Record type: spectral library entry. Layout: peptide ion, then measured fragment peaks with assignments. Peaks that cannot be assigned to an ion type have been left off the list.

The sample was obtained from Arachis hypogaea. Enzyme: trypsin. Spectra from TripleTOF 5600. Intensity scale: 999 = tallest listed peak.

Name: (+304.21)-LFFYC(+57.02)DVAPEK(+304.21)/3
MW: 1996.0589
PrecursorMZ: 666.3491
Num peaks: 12
136.076 600 imm(Y)
339.206 316 y3²⁺
390.298 178 a1
418.290 622 b1
451.314 999 y1
537.372 248 a2
562.361 152 y2-H2O
565.363 421 b2
580.358 338 y2
677.407 869 y3
712.442 610 b3
1150.553 153 b6
P(correct): 0.99

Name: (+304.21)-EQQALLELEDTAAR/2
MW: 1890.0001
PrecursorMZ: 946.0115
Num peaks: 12
175.121 509 y1
401.208 370 y4-NH3
418.243 999 y4
434.260 602 b1
690.377 554 b3
775.386 327 y7
874.481 438 b5
937.510 324 prec-NH3²⁺
987.585 320 b6
1116.605 552 b7
1201.631 863 y11
1473.768 377 b10
P(correct): 0.99